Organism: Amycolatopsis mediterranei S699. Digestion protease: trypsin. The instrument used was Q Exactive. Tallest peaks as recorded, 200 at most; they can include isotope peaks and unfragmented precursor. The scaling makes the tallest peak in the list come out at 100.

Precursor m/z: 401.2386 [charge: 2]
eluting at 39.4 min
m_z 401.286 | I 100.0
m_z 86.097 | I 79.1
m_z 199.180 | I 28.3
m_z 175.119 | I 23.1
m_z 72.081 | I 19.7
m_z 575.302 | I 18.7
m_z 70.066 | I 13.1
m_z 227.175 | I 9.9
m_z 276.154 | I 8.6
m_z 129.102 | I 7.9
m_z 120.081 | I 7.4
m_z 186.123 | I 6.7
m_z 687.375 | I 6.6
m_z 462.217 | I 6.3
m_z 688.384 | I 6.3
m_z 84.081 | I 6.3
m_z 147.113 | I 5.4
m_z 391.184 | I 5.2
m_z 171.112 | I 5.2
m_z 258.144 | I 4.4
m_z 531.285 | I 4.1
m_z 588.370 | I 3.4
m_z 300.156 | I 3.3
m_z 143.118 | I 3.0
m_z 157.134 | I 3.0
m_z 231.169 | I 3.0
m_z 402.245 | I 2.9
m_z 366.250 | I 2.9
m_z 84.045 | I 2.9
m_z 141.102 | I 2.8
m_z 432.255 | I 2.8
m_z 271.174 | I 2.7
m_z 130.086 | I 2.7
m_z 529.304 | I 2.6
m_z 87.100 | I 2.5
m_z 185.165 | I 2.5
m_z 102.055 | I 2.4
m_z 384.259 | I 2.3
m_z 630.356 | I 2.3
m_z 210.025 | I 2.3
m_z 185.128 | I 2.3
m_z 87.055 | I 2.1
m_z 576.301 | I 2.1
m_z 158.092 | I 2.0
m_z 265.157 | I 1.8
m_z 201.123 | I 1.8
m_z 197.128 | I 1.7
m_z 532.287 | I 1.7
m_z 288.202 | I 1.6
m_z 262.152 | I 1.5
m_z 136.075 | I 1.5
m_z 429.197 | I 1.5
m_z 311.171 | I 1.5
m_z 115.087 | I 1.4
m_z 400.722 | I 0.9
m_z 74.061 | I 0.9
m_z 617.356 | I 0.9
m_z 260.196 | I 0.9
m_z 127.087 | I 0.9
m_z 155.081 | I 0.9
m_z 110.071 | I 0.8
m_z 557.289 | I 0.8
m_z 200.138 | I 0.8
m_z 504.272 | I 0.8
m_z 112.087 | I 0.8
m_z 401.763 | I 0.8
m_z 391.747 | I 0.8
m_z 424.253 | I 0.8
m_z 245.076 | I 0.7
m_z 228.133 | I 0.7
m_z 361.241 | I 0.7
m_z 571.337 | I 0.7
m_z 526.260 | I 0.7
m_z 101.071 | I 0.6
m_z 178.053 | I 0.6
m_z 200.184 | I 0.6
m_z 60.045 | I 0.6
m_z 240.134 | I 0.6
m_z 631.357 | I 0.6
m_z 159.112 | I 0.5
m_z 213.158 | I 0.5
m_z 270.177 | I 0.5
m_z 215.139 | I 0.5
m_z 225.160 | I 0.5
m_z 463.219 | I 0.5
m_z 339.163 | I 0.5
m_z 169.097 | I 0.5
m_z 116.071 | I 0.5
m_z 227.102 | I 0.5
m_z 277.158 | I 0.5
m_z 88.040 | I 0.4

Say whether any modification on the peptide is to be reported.
No modification to report.

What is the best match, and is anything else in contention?
LLLADEK
Assignment confidence: firm

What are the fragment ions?
ion	m/z
L/I immonium	86.10
a2	199.18
y5	575.30
b2	227.18
y2	276.15
y1-H2O	129.10
y4	462.22
K-NH3 immonium	84.08
y1	147.11
y3	391.18
y2-H2O	258.14
LAD internal	300.16
LA-CO internal	157.13
E-H2O immonium	84.05
y1-NH3	130.09
L/I immonium isotope	87.10
E immonium	102.06
LA internal	185.13
y5 isotope	576.30
LADE internal	429.20
y5-H2O	557.29
DE internal	245.08
a2 isotope	200.18
y4 isotope	463.22
y2 isotope	277.16
D immonium	88.04

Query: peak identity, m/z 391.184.
Identity of m/z 391.184: y3 - the last 3 residues (DEK), charge 1+.

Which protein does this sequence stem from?
Phosphoribosyl-AMP cyclohydrolase (hisI, A0A9R0NUG4), residues 111 to 117.

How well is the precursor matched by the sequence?
Taking 401.2395 as the calculated m/z, the error equals -2.1 ppm.

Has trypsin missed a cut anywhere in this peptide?
None present.